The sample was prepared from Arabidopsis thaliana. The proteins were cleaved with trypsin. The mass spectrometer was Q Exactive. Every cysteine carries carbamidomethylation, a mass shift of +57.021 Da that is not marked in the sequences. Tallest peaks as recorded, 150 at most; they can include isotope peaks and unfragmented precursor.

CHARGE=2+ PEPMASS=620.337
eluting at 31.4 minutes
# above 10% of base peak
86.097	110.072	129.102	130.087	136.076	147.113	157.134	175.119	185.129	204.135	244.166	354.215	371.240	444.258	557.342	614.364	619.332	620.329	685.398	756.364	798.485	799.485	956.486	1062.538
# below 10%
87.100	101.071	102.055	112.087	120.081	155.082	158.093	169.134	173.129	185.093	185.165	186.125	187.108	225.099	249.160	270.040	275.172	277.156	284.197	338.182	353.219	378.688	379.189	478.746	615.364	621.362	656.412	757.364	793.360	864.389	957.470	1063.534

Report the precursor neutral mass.
With 1.00728 as the proton mass, (m/z − 1.00728) × 2 = 1238.659 Da.

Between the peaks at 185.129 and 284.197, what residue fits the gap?
The spacing comes out at 99.068. That corresponds to valine (V), residue mass 99.068.

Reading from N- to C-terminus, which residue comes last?
That is lysine (K).

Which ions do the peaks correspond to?
Imm-L/I = 86.097, a2 = 157.134, b2 = 185.129, y1-H2O = 129.102, Imm-H = 110.072, y1 = 147.113, y7 = 756.364, y2 = 204.135, y1-NH3 = 130.087, y9 = 956.486, b4-H2O = 353.219, y7++ = 378.688, y3 = 275.172, y7 isotope = 757.364, b3 = 284.197, Imm-Q = 101.071, y2-NH3 = 187.108, y2-H2O = 186.125, Imm-L/I isotope = 87.100, Imm-E = 102.055, internal-SIH = 338.182, internal-HS = 225.099, y9++ = 478.746, y7++ isotope = 379.189

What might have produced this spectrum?
ALVSIHSQEAGK
Confidence in the match: secure, 99%

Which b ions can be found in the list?
b2 and b3.

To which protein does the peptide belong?
DUF21 domain-containing protein At4g14240 (CBSDUF1, Q67XQ0), residues 194 to 205; it is shared, with other genes numbering 2.